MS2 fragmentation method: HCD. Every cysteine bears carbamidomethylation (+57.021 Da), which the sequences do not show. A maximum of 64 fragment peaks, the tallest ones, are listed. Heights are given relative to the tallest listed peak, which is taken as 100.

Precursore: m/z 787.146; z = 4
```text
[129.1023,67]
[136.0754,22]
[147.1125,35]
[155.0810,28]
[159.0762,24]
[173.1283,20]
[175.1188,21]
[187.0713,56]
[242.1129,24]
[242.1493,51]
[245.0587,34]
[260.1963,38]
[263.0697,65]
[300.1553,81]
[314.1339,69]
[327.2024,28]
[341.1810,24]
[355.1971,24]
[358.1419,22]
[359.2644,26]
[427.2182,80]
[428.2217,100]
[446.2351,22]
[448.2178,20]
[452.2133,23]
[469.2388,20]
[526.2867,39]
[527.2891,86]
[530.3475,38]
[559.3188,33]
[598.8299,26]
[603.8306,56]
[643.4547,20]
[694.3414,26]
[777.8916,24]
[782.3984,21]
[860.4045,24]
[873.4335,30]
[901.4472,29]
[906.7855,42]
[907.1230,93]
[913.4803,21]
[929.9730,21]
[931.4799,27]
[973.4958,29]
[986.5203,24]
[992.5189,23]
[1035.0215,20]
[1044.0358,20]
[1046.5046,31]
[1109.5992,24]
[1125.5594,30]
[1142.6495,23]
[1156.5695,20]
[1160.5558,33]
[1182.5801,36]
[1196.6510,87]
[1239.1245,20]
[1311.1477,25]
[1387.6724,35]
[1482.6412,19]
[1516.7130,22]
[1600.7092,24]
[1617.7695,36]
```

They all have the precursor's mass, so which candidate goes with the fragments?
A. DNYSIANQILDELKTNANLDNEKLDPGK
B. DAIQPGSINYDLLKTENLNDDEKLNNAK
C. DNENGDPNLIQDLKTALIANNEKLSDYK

B (DAIQPGSINYDLLKTENLNDDEKLNNAK). For the b and y ions, the match counts are 1 for A, 22 for B and 2 for C.

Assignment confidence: near certain
Ion assignments: 147.1125: y1, 446.2351: y4, 559.3188: y5, 931.4799: y8, 1046.5046: y9, 1160.5558: y10, 1387.6724: y12, 694.3414: y12^2, 1516.7130: y13, 1617.7695: y14, 873.4335: y15^2, 929.9730: y16^2, 986.5203: y17^2, 1044.0358: y18^2, 1125.5594: y19^2, 1182.5801: y20^2, 1239.1245: y21^2, 1311.1477: y23^2, 906.7855: y24^3, 187.0713: b2, 300.1553: b3, 782.3984: b8, 129.1023: y1-18, 428.2217: y4-18, 913.4803: y8-18, 1035.0215: y18-18^2, 159.0762: a2, 155.0810: internal-PG, 242.1129: internal-PGS, 242.1493: internal-IQ, 355.1971: internal-PGSI, 469.2388: internal-PGSIN, 136.0754: imm(Y), 907.1230: y24^3 isotope